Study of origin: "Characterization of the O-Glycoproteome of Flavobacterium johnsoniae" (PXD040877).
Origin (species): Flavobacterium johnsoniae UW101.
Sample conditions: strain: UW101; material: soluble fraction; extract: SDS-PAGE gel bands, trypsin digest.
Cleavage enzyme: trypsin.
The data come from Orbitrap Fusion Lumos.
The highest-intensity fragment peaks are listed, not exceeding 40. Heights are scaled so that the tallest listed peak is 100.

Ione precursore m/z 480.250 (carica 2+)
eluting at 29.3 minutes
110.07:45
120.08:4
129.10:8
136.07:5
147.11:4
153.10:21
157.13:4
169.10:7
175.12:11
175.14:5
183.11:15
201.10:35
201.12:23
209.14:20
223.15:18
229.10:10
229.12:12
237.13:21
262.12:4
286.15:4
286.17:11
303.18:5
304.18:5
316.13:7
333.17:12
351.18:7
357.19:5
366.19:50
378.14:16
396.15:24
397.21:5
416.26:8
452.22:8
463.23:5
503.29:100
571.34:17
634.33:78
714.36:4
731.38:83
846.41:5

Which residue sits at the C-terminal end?
R (arginine).

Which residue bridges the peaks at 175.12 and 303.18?
Gap of 128.06 observed, consistent with residue mass 128.06 for glutamine (Q).

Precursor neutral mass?
958.485 Da, which is the difference m/z − 1.00728 multiplied by 2.

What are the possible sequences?
LDPMSLQR (secure, 99%)

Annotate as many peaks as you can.
175.12 y1
303.18 y2
416.26 y3
503.29 y4
634.33 y5
731.38 y6
366.19 y6^2
846.41 y7
229.12 b2
286.15 y2-17
714.36 y6-17
357.19 y6-18^2
201.12 a2
201.10 PM-28 internal
229.10 PM internal
316.13 PMS internal

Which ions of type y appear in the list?
y1, y2, y3, y4, y5, y6 and y7.

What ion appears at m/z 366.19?
For m/z 366.19, the assignment is y6^2: the last 6 residues (PMSLQR), charge 2+.

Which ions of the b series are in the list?
b2.

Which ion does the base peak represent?
m/z 503.29 is due to y4, that is, the last 4 residues (SLQR), charge 1+.